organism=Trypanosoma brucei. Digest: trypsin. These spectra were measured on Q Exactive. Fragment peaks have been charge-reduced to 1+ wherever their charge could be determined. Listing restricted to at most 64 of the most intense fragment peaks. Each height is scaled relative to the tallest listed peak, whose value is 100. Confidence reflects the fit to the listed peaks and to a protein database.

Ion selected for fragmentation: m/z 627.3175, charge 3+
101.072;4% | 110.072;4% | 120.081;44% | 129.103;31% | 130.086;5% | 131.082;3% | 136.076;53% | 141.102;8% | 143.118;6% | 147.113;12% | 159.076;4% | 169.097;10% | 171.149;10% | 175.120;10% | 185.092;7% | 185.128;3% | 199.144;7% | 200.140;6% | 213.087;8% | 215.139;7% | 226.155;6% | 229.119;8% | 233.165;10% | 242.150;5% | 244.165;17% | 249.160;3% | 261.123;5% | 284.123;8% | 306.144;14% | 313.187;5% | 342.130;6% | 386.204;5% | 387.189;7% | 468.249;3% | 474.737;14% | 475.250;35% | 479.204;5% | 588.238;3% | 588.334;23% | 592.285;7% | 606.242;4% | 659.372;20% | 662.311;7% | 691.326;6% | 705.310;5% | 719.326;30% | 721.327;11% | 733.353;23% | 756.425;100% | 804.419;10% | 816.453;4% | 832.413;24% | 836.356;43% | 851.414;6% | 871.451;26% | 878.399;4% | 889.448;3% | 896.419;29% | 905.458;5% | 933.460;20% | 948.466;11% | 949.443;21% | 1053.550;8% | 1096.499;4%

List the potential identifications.
AKFEADAYIDPAIAQEK - very strong

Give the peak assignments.
imm Q 101.07
imm F 120.08
y1-H2O 129.10
y1-NH3 130.09
imm Y 136.08
int PA-CO 141.10
y1 147.11
int PA 169.10
int DP-CO 185.09
int AI 185.13
b2 200.14
int DP 213.09
int ID 229.12
int DPA 284.12
int IAQ 313.19
y3-H2O 386.20
y3-NH3 387.19
y4 475.25
y5 588.33
y6 659.37
b6 662.31
b7 733.35
y7 756.43
y8 871.45
b8-H2O 878.40
b8 896.42

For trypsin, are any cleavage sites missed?
1; cleavage was missed after K2.

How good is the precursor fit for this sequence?
Theoretical m/z 627.3194; mass error -3.0 ppm.

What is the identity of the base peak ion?
m/z 756.425 represents y7, namely the last 7 residues (PAIAQEK), charge 1+.